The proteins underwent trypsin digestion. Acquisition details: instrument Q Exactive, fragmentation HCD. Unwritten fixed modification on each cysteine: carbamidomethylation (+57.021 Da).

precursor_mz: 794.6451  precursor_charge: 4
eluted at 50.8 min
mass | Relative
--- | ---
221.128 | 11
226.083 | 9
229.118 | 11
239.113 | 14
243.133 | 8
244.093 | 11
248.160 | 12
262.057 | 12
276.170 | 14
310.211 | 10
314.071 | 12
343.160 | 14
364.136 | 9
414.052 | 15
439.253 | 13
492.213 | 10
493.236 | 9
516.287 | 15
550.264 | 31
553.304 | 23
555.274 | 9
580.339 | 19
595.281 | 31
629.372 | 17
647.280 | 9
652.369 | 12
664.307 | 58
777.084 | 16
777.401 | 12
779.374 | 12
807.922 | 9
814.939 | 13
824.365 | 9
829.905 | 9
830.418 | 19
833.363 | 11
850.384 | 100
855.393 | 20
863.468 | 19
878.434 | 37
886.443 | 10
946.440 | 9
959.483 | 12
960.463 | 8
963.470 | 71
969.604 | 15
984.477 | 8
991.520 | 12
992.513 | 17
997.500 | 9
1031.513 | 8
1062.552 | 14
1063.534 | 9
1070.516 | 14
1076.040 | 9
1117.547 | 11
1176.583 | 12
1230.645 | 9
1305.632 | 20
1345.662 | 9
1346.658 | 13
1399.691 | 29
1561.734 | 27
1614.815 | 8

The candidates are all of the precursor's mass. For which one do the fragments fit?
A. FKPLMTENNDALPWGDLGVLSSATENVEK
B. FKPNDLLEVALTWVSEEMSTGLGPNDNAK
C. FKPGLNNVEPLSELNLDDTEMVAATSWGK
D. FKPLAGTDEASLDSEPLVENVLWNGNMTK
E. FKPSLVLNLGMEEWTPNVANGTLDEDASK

D, namely FKPLAGTDEASLDSEPLVENVLWNGNMTK. Matched ions (b and y): 1 for A, 1 for B, 1 for C, 19 for D and 1 for E.

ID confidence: very high
Peak identities:
y2	248.16
y4	493.24
y5	550.26
y6	664.31
y7	850.38
y8	963.47
y9	1062.55
y10	1176.58
y11	1305.63
y14	1614.82
y14++	807.92
b2	276.17
b9	959.48
b11	1117.55
b12	1230.65
b13	1345.66
b15	1561.73
b16++	829.91
b17++	886.44
y6-NH3	647.28
y7-NH3	833.36
y8-NH3	946.44
EN-H2O internal	226.08
LD internal	229.12
EN internal	244.09
PLV internal	310.21
VEN internal	343.16
EPLV internal	439.25
PLAGTD internal	555.27
PLVENV internal	652.37
b13 iso1	1346.66